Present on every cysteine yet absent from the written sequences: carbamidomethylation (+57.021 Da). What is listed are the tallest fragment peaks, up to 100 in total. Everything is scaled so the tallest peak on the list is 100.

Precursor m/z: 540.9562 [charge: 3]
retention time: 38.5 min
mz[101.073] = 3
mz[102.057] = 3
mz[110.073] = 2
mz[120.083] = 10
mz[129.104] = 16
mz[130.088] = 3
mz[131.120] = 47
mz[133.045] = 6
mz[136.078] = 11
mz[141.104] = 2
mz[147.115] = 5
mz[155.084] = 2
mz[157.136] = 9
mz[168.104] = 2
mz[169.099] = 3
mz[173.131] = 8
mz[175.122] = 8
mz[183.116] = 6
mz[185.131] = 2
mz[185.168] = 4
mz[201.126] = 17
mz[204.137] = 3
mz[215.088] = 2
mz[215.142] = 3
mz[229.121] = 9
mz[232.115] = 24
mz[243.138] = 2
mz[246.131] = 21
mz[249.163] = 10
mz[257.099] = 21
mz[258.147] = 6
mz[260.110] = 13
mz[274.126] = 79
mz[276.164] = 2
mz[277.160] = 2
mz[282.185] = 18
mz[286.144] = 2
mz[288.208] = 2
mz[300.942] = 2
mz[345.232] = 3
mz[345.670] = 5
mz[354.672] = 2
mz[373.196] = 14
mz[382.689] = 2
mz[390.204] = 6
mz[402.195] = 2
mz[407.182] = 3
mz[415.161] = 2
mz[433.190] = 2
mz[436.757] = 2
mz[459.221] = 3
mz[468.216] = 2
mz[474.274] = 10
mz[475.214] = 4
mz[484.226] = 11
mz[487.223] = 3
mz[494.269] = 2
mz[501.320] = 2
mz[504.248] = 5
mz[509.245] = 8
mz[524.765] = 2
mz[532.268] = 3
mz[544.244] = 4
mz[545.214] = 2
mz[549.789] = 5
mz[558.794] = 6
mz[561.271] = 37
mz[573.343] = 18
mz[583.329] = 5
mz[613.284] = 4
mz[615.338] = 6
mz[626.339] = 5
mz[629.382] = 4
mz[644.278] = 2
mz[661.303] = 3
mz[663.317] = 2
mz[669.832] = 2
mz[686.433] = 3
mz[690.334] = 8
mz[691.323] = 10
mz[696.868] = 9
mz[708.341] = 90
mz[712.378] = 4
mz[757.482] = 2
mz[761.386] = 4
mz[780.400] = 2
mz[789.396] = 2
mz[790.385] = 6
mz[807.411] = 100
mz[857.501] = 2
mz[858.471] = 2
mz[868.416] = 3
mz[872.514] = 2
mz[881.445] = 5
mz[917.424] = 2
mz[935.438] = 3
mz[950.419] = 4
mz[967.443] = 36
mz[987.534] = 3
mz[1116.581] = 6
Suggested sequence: VEYIEDDKQNVIR
Certainty: 90%
Theoretical neutral mass: 1619.8155 Da
Bonds covered: 11 of 12
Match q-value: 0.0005
Measured neutral mass: 1619.847 Da
Specificity: one end was not made by the enzyme
Order taken from the database: N10-V11
Marked peaks: 175.12 y1 +R, 288.21 y2 +I, 501.32 y4 +NV, 629.38 y5 +Q, 757.48 y6 +K, 872.51 y7 +D, 436.76 y7++, 987.53 y8 +D, 494.27 y8++, 1116.58 y9 +E, 558.79 y9++, 615.34 y10++ +I, 696.87 y11++ +Y, 761.39 y12++ +E, 229.12 b2 +VE, 549.79 y9-H2O++, 201.13 a2, 101.07 imm. Q, 102.06 imm. E, 136.08 imm. Y

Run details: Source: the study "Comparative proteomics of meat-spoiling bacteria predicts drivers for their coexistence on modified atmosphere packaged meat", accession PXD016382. Peptides were generated by digestion with trypsin. Fragmentation was carried out by HCD, with Q Exactive HF-X as the instrument.